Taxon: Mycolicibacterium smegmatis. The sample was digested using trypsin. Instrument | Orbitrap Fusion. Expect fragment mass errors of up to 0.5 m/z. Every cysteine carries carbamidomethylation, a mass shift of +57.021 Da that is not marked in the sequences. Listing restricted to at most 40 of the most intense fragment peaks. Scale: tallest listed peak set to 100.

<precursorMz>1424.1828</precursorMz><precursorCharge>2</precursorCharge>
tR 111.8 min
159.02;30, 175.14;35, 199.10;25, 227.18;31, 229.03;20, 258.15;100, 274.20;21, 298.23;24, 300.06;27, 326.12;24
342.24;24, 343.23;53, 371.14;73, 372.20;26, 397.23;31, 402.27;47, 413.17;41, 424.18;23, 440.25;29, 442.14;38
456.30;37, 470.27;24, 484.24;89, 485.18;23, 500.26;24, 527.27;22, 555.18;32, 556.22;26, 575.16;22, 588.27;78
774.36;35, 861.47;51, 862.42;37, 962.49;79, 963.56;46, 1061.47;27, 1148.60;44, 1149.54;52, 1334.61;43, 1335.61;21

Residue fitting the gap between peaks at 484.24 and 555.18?
The gap equals 70.94 and corresponds to alanine (A), which has a residue mass of 71.04.

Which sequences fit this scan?
AADLLASDWDVAADVWSVTSWGELNR
Probability correct: 99%

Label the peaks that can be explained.
159.02 → Imm-W
175.14 → y1
258.15 → b3
371.14 → b4
372.20 → b4 iso1
402.27 → y3
484.24 → b5
485.18 → b5 iso1
527.27 → a6
555.18 → b6
588.27 → y5
774.36 → y6
861.47 → y7
962.49 → y8
963.56 → y8 iso1
1061.47 → y9
1148.60 → y10
1334.61 → y11
1335.61 → y11 iso1

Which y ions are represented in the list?
y1, y3, y5, y6, y7, y8, y9, y10 and y11.